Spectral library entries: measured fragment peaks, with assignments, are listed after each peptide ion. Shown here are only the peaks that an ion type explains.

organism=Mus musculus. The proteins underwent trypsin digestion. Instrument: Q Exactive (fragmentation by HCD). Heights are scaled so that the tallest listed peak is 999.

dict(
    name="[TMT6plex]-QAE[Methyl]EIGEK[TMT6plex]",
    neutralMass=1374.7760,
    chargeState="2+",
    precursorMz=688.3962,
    peak_list=[
    (102.055, 39, "E immonium"),
    (230.170, 999, "tag ion"),
    (330.234, 109, "a1"),
    (358.228, 188, "b1"),
    (376.275, 335, "y1"),
    (429.265, 125, "b2"),
    (487.306, 44, "y2-H2O"),
    (505.318, 101, "y2"),
    (562.339, 133, "y3"),
    (572.324, 84, "b3"),
    (673.370, 43, "a4"),
    (675.422, 57, "y4"),
    (679.888, 19, "p-NH3^2"),
    (701.367, 169, "b4"),
    (786.455, 39, "y5-H2O"),
    (804.469, 28, "y5"),
    (814.449, 51, "b5"),
    (947.527, 28, "y6"),
    (1000.513, 32, "b7"),
    (1018.562, 68, "y7")
]
)
ID confidence: 0.90

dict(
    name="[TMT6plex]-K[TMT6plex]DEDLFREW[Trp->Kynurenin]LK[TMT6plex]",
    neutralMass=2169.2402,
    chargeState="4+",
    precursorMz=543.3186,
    peak_list=[
    (102.056, 117, "E immonium"),
    (112.087, 91, "R-NH3 immonium"),
    (120.081, 265, "F immonium"),
    (230.170, 771, "tag ion"),
    (294.218, 66, "b1^2"),
    (351.731, 437, "b2^2"),
    (376.276, 563, "y1"),
    (416.254, 88, "b3^2"),
    (454.931, 63, "b7^3"),
    (473.767, 999, "b4^2"),
    (489.361, 303, "y2"),
    (530.309, 191, "b5^2"),
    (603.844, 107, "b6^2"),
    (612.869, 404, "y7^2"),
    (662.408, 142, "y3-NH3"),
    (679.436, 96, "y3"),
    (734.903, 78, "y9^2"),
    (792.412, 85, "y10^2"),
    (808.478, 97, "y4")
]
)
ID confidence: 0.90

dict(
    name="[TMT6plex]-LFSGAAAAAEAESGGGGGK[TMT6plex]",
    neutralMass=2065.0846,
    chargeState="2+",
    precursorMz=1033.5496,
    peak_list=[
    (120.081, 20, "F immonium"),
    (230.170, 999, "tag ion"),
    (315.259, 226, "a1"),
    (343.254, 364, "b1"),
    (376.276, 224, "y1"),
    (416.270, 49, "y2-NH3"),
    (433.297, 71, "y2"),
    (462.328, 95, "a2"),
    (490.322, 267, "b2"),
    (547.340, 91, "y4"),
    (549.360, 57, "a3"),
    (577.355, 112, "b3"),
    (604.361, 89, "y5"),
    (606.377, 19, "a4"),
    (634.375, 170, "b4"),
    (661.383, 125, "y6"),
    (677.418, 115, "a5"),
    (705.412, 284, "b5"),
    (748.410, 194, "y7"),
    (776.449, 232, "b6"),
    (847.487, 205, "b7"),
    (859.444, 17, "y8-H2O"),
    (877.459, 72, "y8"),
    (878.458, 77, "y8 isotope"),
    (918.524, 144, "b8"),
    (948.496, 141, "y9"),
    (989.560, 56, "b9"),
    (990.562, 65, "b9 isotope"),
    (1077.534, 46, "y10"),
    (1118.607, 69, "b10"),
    (1148.570, 67, "y11"),
    (1219.610, 64, "y12"),
    (1290.650, 46, "y13"),
    (1361.683, 37, "y14")
]
)
ID confidence: 0.99